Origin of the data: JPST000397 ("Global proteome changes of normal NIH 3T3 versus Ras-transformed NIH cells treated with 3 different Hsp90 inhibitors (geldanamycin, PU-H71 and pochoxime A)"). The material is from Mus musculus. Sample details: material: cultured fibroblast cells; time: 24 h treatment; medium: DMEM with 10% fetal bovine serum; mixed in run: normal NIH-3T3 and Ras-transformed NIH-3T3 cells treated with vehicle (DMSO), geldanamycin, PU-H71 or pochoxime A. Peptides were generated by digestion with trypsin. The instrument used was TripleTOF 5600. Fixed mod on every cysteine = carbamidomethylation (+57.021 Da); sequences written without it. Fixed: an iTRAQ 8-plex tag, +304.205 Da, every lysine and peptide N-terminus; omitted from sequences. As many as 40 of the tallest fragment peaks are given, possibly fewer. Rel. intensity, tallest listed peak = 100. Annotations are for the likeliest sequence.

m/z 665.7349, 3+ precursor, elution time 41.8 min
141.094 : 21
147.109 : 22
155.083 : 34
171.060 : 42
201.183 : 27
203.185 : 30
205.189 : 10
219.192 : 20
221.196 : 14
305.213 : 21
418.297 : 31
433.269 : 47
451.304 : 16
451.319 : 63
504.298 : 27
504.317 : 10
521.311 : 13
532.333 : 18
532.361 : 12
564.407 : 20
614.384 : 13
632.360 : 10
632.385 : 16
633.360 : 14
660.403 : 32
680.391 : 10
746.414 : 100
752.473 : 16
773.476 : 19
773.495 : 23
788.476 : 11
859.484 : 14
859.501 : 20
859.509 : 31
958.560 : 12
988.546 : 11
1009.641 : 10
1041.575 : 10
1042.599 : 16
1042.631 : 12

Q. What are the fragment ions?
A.
451.32  y1
564.41  y2
752.47  y4
433.27  b1
504.32  b2
632.36  b3
746.41  b4
859.50  b5
958.56  b6
773.48  y12-NH3(2+)
1042.60  b7-NH3
305.21  tag ion

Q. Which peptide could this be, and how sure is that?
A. {"QAQNIVTLATSIK": "firm"}

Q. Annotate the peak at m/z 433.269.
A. The annotation at m/z 433.269 is b1, which stands for the first residue (Q), charge 1+.

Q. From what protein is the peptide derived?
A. Citramalyl-CoA lyase, mitochondrial (Clybl, Q8R4N0), residues 324 to 336; the same sequence is also encoded elsewhere (other genes: 1).

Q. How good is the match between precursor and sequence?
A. The calculated m/z equals 665.7401; accordingly, the error equals -7.9 ppm.

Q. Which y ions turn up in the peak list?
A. y1, y2 and y4.